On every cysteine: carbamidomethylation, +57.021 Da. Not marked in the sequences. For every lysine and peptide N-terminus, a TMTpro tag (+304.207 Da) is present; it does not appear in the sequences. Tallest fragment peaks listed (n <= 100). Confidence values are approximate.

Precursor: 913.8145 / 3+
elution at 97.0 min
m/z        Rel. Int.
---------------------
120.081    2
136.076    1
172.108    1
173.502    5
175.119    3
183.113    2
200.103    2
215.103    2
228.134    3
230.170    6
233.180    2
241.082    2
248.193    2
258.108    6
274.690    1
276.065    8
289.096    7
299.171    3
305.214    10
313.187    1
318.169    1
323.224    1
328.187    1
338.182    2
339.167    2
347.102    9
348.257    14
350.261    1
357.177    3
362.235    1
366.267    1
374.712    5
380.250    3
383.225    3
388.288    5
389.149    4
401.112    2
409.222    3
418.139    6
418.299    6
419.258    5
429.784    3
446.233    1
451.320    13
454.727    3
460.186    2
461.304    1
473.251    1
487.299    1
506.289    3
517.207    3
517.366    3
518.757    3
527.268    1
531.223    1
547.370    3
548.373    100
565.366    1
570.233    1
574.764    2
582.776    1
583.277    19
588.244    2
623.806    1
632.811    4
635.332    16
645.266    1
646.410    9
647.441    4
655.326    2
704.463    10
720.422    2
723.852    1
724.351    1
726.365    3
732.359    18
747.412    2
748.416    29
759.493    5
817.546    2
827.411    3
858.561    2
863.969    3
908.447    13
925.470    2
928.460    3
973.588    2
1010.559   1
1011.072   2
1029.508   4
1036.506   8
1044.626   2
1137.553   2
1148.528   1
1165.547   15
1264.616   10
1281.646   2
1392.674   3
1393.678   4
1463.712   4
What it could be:
1. NSEICQEVQAICDALGVPK	confident, 99%
Chemical formula: C104[13C]14H197N27[15N]4O38S2
Theoretical neutral mass: 2738.4228 Da
Intensity explained: 61%
Neutral mass: 2738.422 Da
Ion assignments: {"y1": 451.32, "y2": 548.37, "y2^2": 274.69, "y3": 647.44, "y4": 704.46, "y5": 817.55, "b1": 419.26, "b2": 506.29, "b3": 635.33, "b4": 748.42, "b5": 908.45, "b6": 1036.51, "b7": 1165.55, "b8": 1264.62, "b9": 1392.67, "b10": 1463.71, "b7-NH3": 1148.53, "a4": 720.42, "a7": 1137.55, "int. QA-CO": 172.11, "int. QA": 200.10, "int. VQ": 228.13, "int. QE": 258.11, "int. CD": 276.07, "int. CQ": 289.10, "int. VQA": 299.17, "int. QAI": 313.19, "int. QEV-H2O": 339.17, "int. CDA": 347.10, "int. QEV": 357.18, "int. ICD": 389.15, "int. CQE": 418.14, "int. AICD": 460.19, "int. CQEV": 517.21, "int. EICQ": 531.22, "whole tag": 305.21, "b9 M+1": 1393.68}

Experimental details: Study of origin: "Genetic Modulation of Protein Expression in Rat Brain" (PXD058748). Sample organism: Rattus norvegicus. Digest: trypsin. Instrument and fragmentation method: Orbitrap Fusion, HCD.